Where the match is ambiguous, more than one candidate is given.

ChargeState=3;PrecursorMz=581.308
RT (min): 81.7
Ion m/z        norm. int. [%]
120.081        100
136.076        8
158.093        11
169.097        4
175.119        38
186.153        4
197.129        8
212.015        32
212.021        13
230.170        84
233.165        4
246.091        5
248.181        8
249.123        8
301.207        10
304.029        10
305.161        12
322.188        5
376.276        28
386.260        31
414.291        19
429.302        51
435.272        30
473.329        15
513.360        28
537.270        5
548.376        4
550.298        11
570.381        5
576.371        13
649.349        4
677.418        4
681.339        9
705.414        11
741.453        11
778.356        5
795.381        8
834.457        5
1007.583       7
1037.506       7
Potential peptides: none found

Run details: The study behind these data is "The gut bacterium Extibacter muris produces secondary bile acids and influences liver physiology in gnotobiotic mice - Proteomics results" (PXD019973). The specimen is from Mus musculus. Conditions of this sample: material: liver. Digestion enzyme: trypsin. Data were collected on Q Exactive HF.